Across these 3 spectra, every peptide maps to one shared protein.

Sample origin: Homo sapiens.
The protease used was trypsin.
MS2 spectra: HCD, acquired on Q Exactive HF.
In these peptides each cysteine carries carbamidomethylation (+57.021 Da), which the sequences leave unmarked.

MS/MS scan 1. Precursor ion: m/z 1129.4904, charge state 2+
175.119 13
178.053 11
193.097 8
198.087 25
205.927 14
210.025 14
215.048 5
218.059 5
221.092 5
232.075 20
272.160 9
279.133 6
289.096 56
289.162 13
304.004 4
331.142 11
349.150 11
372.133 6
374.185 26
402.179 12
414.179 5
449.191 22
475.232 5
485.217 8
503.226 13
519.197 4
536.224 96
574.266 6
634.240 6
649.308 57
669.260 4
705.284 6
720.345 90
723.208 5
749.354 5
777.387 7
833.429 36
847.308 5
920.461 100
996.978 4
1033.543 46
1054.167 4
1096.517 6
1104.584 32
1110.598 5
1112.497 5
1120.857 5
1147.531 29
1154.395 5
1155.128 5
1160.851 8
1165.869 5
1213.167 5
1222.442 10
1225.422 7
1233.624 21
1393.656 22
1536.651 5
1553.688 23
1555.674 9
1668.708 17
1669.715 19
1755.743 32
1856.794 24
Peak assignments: 175.119 is y1, 218.059 is int CG, 232.075 is b2, 272.160 is int GLT, 289.096 is b3, 289.162 is y2, 331.142 is int CGL, 374.185 is a4, 402.179 is b4, 449.191 is y3, 475.232 is a5, 485.217 is b5-H2O, 503.226 is b5, 519.197 is y4-NH3, 536.224 is y4, 649.308 is y5, 705.284 is b7, 720.345 is y6, 833.429 is y7, 847.308 is b8-H2O, 920.461 is y8, 1033.543 is y9, 1104.584 is y10, 1154.395 is b10, 1225.422 is b11, 1233.624 is y11, 1393.656 is y12, 1536.651 is y13-NH3, 1553.688 is y13, 1668.708 is y14, 1669.715 is y14 13C, 1755.743 is y15, 1856.794 is y16
Leading candidate: ACGLTSDCCEALSLALSCNR
Est. probability: 99%

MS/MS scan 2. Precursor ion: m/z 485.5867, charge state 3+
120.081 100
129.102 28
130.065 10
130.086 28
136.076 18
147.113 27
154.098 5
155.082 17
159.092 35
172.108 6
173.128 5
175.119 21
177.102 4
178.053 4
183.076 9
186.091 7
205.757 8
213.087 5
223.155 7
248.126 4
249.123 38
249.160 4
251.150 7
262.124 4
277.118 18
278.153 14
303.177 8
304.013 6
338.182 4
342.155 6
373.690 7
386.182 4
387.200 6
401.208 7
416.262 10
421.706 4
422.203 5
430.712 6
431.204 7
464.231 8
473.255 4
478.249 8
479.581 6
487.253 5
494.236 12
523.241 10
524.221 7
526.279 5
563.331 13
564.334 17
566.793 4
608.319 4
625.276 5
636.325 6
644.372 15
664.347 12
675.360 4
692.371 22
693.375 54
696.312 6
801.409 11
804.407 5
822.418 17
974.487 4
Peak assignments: 120.081 is imm. F, 129.102 is y1-H2O, 130.086 is y1-NH3, 147.113 is y1, 159.092 is imm. W, 172.108 is a2, 183.076 is b2-NH3, 223.155 is int HI-CO, 251.150 is int HI, 262.124 is b5-H2O 2+, 278.153 is y2, 338.182 is int IHS, 342.155 is int GFH, 386.182 is b4-H2O, 387.200 is b7-H2O 2+, 401.208 is y6 2+, 430.712 is b8-H2O 2+, 431.204 is b8-NH3 2+, 464.231 is y3, 479.581 is p-H2O 3+, 487.253 is b9-H2O 2+, 523.241 is b5-H2O, 524.221 is b5-NH3, 526.279 is y8 2+, 636.325 is b6-H2O, 664.347 is y5, 801.409 is y6, 974.487 is b9-NH3
Leading candidate: QAGFHIHSLWMK
Est. probability: 99%

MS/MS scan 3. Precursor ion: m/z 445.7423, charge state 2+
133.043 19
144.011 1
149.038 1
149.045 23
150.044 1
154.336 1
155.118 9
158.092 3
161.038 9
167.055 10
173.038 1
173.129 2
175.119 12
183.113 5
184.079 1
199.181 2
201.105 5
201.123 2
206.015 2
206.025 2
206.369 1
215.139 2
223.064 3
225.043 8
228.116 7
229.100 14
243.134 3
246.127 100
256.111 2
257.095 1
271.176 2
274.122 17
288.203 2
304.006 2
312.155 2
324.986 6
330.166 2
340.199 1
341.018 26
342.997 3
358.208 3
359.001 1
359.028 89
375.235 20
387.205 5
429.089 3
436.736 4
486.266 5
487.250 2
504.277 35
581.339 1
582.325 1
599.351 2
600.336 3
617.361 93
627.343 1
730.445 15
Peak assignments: 133.043 is a1, 158.092 is y1-NH3, 173.129 is int SL-CO, 175.119 is y1, 183.113 is int SL-H2O, 201.123 is int SL, 215.139 is int LE-CO, 243.134 is int LE, 246.127 is a2, 256.111 is b2-H2O, 271.176 is y2-NH3, 274.122 is b2, 288.203 is y2, 312.155 is int LES-H2O, 330.166 is int LES, 358.208 is y3-NH3, 375.235 is y3, 387.205 is b3, 436.736 is p-H2O 2+, 486.266 is y4-H2O, 487.250 is y4-NH3, 504.277 is y4, 599.351 is y5-H2O, 600.336 is y5-NH3, 617.361 is y5, 730.445 is y6
Leading candidate: CLLESLR
Est. probability: 99%

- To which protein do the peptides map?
  NACHT, LRR and PYD domains-containing protein 5 (NLRP5, P59047).

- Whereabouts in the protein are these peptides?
  QAGFHIHSLWMK (623-634), CLLESLR (866-872), ACGLTSDCCEALSLALSCNR (1103-1122).

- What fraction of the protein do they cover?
  39 of 1200 residues; coverage 3%.